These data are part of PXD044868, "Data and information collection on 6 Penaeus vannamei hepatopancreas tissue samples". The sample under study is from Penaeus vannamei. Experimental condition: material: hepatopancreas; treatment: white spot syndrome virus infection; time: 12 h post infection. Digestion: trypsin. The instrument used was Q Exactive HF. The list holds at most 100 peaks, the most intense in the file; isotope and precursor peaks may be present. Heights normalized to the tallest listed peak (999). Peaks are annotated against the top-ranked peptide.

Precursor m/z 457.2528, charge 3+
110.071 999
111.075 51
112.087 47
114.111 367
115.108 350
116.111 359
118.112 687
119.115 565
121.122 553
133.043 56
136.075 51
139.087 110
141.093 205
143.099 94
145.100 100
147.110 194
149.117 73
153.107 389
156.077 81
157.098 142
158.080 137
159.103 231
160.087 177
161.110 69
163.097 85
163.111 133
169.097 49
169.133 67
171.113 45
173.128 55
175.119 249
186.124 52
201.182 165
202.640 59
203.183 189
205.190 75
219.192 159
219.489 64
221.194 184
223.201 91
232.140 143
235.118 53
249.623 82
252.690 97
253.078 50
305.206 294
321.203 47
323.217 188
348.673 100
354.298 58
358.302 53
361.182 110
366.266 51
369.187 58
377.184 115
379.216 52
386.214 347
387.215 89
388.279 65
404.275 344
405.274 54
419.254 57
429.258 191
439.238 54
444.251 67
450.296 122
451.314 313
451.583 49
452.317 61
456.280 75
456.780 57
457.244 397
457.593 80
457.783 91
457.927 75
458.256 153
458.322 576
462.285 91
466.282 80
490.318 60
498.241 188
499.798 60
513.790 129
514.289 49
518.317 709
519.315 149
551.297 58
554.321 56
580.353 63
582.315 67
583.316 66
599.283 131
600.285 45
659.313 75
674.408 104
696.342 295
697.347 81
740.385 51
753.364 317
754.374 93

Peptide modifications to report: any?
Yes, record an iTRAQ 8-plex tag on the N-terminus.

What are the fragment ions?
175.119 y1+ +R; 232.140 y2+ +G; 361.182 y3+ +E; 498.241 y4+ +H; 249.623 y4++; 599.283 y5+ +T; 696.342 y6+ +P; 348.673 y6++; 753.364 y7+ +G; 377.184 y7++; 404.275 b1+ +(+304.21)-V; 518.317 b2+ +N; 674.408 b4+ +VG; 490.318 a2+; 451.583 precursor-NH3+++; 110.071 imm. H; 112.087 imm. R-NH3; 114.111 reporter; 115.108 reporter; 116.111 reporter; 118.112 reporter; 119.115 reporter; 121.122 reporter; 111.075 imm. H isotope; 405.274 b1+ isotope; 519.315 b2+ isotope; 600.285 y5+ isotope; 697.347 y6+ isotope; 754.374 y7+ isotope

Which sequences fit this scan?
(+304.21)-VNVGPTHEGR
ID confidence: 99%

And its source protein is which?
Putative alpha-L-fucosidase (C7M84_020018, A0A3R7LT31), residues 320 to 329.

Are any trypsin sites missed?
No missed sites.

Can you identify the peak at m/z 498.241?
m/z 498.241 represents y4+, namely the last 4 residues (HEGR), charge 1+.